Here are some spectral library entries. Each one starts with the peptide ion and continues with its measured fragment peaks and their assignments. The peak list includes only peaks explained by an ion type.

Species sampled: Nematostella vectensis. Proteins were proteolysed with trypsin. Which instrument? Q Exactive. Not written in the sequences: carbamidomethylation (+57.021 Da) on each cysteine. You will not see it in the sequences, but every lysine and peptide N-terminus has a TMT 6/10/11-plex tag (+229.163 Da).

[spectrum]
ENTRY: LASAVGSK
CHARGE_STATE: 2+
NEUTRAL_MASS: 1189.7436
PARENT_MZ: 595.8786
230.169 Th / 100 <tag ion>
315.258 Th / 21 <a1+>
343.253 Th / 35 <b1+>
376.274 Th / 18 <y1+>
386.294 Th / 4 <a2+>
414.290 Th / 21 <b2+>
463.306 Th / 8 <y2+>
473.328 Th / 4 <a3+>
501.321 Th / 17 <b3+>
520.327 Th / 35 <y3+>
544.365 Th / 5 <a4+>
554.349 Th / 3 <b4-H2O+>
572.358 Th / 22 <b4+>
586.874 Th / 9 <parent-H2O++>
619.395 Th / 17 <y4+>
643.432 Th / 4 <a5+>
671.426 Th / 20 <b5+>
690.431 Th / 12 <y5+>
728.446 Th / 8 <b6+>
777.464 Th / 21 <y6+>
815.478 Th / 4 <b7+>
848.500 Th / 35 <y7+>
Conf.: 0.99

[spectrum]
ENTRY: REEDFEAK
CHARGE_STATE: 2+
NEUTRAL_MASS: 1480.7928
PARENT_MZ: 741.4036
230.170 Th / 93 <tag ion>
376.275 Th / 25 <y1+>
386.271 Th / 19 <b1+>
447.312 Th / 37 <y2+>
576.354 Th / 7 <y3+>
644.354 Th / 16 <b3+>
723.422 Th / 84 <y4+>
732.397 Th / 26 <parent-H2O++>
759.381 Th / 100 <b4+>
838.449 Th / 16 <y5+>
967.491 Th / 8 <y6+>
1007.493 Th / 6 <a6+>
1035.492 Th / 23 <b6+>
1078.527 Th / 9 <y7-H2O+>
1096.533 Th / 16 <y7+>
1106.528 Th / 8 <b7+>
Conf.: 0.99